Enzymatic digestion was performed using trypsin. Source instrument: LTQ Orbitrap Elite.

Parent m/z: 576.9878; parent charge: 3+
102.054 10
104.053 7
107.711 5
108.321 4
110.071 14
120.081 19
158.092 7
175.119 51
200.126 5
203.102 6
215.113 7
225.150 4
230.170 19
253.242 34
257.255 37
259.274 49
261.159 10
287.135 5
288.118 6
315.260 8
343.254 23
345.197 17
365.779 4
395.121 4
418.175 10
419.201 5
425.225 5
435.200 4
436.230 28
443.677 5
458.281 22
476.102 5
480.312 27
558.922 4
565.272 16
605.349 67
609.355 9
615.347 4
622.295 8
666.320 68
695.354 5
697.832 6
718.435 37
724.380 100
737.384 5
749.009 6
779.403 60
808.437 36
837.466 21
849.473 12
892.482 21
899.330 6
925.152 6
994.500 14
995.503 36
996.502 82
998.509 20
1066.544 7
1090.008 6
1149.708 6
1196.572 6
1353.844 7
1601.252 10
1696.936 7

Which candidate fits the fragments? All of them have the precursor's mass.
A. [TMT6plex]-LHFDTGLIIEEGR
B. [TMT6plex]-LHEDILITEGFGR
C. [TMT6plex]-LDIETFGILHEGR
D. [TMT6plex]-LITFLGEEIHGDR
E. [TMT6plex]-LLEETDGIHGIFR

B, which is [TMT6plex]-LHEDILITEGFGR.

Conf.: 0.99
Explained peaks: y1 = 175.12 | y4 = 436.23 | y5 = 565.27 | y6 = 666.32 | y7 = 779.40 | y8 = 892.48 | b1 = 343.25 | b2 = 480.31 | b3 = 609.36 | b4 = 724.38 | b5 = 837.47 | y1-NH3 = 158.09 | y2-NH3 = 215.11 | y4-NH3 = 419.20 | a1 = 315.26 | internal TEG = 288.12 | imm. E = 102.05 | imm. H = 110.07 | imm. F = 120.08 | cleaved tag = 230.17